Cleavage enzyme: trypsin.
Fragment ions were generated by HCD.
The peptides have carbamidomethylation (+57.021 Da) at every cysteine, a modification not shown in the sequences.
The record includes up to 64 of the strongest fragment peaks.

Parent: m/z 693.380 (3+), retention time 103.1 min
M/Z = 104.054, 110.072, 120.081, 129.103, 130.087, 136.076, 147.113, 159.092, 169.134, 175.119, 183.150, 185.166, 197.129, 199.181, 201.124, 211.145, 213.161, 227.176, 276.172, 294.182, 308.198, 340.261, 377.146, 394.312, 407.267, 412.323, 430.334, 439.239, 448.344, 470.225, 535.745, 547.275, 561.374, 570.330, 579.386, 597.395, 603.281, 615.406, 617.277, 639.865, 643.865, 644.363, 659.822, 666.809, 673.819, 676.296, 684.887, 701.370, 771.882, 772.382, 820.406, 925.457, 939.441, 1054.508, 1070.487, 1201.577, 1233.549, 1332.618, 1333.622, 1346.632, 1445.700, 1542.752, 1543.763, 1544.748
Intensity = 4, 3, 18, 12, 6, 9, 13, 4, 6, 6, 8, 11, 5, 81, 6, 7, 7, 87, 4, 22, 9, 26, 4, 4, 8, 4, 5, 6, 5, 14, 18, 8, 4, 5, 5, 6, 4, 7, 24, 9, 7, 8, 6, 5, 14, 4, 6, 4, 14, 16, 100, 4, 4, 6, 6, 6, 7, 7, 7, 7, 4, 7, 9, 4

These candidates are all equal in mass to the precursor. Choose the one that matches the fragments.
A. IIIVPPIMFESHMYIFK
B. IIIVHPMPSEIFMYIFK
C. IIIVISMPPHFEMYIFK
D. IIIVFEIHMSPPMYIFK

Chosen: A (IIIVPPIMFESHMYIFK). b and y ions matched: 16 for A, 8 for B, 8 for C and 8 for D.

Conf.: high, 99%
Assignments: 147.113 y1 | 294.182 y2 | 407.267 y3 | 570.330 y4 | 701.370 y5 | 925.457 y7 | 1054.508 y8 | 1201.577 y9 | 1332.618 y10 | 666.809 y10^2 | 1445.700 y11 | 1542.752 y12 | 771.882 y12^2 | 820.406 y13^2 | 227.176 b2 | 340.261 b3 | 129.103 y1-H2O | 130.087 y1-NH3 | 276.172 y2-H2O | 199.181 a2 | 169.134 int(VP-CO) | 183.150 int(PI-CO) | 185.166 int(IV-CO) | 197.129 int(VP) | 211.145 int(PI) | 213.161 int(IV) | 308.198 int(PPI) | 439.239 int(PPIM) | 104.054 M immonium | 110.072 H immonium | 120.081 F immonium | 136.076 Y immonium | 772.382 y12^2 13C | 1333.622 y10 13C | 1543.763 y12 13C